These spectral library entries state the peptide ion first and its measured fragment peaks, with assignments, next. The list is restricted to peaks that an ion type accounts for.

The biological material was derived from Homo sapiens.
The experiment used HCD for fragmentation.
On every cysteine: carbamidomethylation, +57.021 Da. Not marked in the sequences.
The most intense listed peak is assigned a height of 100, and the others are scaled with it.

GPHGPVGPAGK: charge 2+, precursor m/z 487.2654
mz 70.066 abund 100 "imm. P",
mz 72.082 abund 28 "imm. V",
mz 84.081 abund 65 "imm. K-NH3",
mz 101.108 abund 7 "imm. K",
mz 110.072 abund 79 "imm. H",
mz 127.087 abund 37 "a2",
mz 129.103 abund 87 "y1-H2O",
mz 130.087 abund 28 "y1-NH3",
mz 147.113 abund 36 "y1",
mz 155.082 abund 20 "b2",
mz 186.124 abund 19 "y2-H2O",
mz 195.089 abund 21 "internal-HG",
mz 204.135 abund 36 "y2",
mz 226.118 abund 4 "internal-GPA",
mz 274.130 abund 56 "b3-H2O",
mz 275.170 abund 7 "y3",
mz 283.141 abund 7 "internal-GPAG",
mz 292.141 abund 31 "b3",
mz 349.159 abund 16 "b4",
mz 372.225 abund 19 "y4",
mz 410.228 abund 47 "y9++",
mz 429.246 abund 35 "y5",
mz 545.281 abund 10 "b6",
mz 602.307 abund 13 "b7",
mz 625.368 abund 29 "y7",
mz 682.390 abund 71 "y8",
mz 819.444 abund 19 "y9"
Confidence: very high, 99%